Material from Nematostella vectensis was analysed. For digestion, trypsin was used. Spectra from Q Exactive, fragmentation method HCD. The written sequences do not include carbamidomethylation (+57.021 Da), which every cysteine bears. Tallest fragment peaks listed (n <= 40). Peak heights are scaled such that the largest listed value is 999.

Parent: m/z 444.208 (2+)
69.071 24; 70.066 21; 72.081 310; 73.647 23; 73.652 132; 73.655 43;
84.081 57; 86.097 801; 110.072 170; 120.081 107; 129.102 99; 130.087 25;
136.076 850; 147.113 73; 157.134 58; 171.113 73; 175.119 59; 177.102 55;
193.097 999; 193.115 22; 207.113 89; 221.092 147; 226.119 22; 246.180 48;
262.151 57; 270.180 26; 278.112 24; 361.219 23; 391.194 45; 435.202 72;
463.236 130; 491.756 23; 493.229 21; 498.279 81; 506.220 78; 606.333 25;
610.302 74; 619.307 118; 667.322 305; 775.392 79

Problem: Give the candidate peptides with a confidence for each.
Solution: GYGFGCVK
Confidence: 0.99

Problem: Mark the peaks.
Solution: y1 at 147.113; y2 at 246.180; y4 at 463.236; y5 at 610.302; y6 at 667.322; b2 at 221.092; b3 at 278.112; y1-18 at 129.102; y1-17 at 130.087; a2 at 193.097; precursor-18^2+ at 435.202; Imm-V at 72.081; Imm-K-17 at 84.081; Imm-F at 120.081; Imm-Y at 136.076
Likely co-fragmented peptide: IGVLDESR (2+, m/z 444.74): b2 at 171.113; y1 at 175.119; y2 at 262.151; b3 at 270.180; y3 at 391.194; y4 at 506.220; y5 at 619.307; y7 at 775.392